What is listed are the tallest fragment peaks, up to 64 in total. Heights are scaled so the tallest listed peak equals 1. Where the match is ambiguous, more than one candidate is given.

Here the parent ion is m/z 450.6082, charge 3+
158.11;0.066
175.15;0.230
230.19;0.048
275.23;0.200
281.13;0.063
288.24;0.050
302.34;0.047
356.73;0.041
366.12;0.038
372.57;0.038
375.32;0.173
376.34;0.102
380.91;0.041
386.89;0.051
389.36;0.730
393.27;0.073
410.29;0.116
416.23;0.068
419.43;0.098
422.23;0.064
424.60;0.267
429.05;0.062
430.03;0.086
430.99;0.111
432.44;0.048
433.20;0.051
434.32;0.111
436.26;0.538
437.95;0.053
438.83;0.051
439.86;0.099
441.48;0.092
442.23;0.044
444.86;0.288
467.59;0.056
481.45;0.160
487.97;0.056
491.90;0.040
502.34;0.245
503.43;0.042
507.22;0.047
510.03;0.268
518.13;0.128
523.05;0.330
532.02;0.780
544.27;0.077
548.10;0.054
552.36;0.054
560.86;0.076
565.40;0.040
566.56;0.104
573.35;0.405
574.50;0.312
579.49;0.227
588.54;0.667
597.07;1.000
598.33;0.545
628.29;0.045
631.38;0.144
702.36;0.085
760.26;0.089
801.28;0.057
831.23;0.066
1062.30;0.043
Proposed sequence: [+229.1629]-YRVEALTLR, high, 99%
Modifications: a TMT 6/10/11-plex tag on the N-terminus
Monoisotopic mass: 1348.8030 Da
Precursor error: -0.2 ppm
Protein match: GPI-anchor transamidase component GPAA1 (GPAA1, O43292)
Protein positions: 312-320
Measured neutral mass: 1348.803 Da
Residues the ladder does not order: none
Ions assigned:
158.11;0.066 = y1-17
175.15;0.230 = y1
230.19;0.048 = ?
275.23;0.200 = b2^2
281.13;0.063 = ?
288.24;0.050 = y2
302.34;0.047 = ?
356.73;0.041 = ?
366.12;0.038 = ?
372.57;0.038 = ?
375.32;0.173 = ?
376.34;0.102 = ?
380.91;0.041 = ?
386.89;0.051 = ?
389.36;0.730 = y3 or b4^2
393.27;0.073 = b1
410.29;0.116 = ?
416.23;0.068 = ?
419.43;0.098 = ?
422.23;0.064 = ?
424.60;0.267 = b5^2
429.05;0.062 = ?
430.03;0.086 = ?
430.99;0.111 = ?
432.44;0.048 = ?
433.20;0.051 = ?
434.32;0.111 = ?
436.26;0.538 = ?
437.95;0.053 = ?
438.83;0.051 = ?
439.86;0.099 = ?
441.48;0.092 = ?
442.23;0.044 = ?
444.86;0.288 = prec-18^3
467.59;0.056 = ?
481.45;0.160 = b6^2
487.97;0.056 = ?
491.90;0.040 = ?
502.34;0.245 = y4
503.43;0.042 = y4 M+1
507.22;0.047 = ?
510.03;0.268 = ?
518.13;0.128 = ?
523.05;0.330 = b7-18^2
532.02;0.780 = b7^2
544.27;0.077 = ?
548.10;0.054 = ?
552.36;0.054 = ?
560.86;0.076 = ?
565.40;0.040 = ?
566.56;0.104 = ?
573.35;0.405 = y5
574.50;0.312 = ?
579.49;0.227 = b8-18^2
588.54;0.667 = b8^2
597.07;1.000 = ?
598.33;0.545 = ?
628.29;0.045 = ?
631.38;0.144 = b3-17
702.36;0.085 = y6
760.26;0.089 = ?
801.28;0.057 = ?
831.23;0.066 = ?
1062.30;0.043 = ?

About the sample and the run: Sample from Homo sapiens. Conditions of this sample: run type: fraction series; material: hiPSC-derived pancreatic endocrine cells and adult pancreatic islets (mixed in TMT pool); extract: basic pH reversed-phase peptide fraction. The protease used was trypsin. Setup: Orbitrap Fusion, CID. Expect fragment mass errors of up to 0.5 m/z.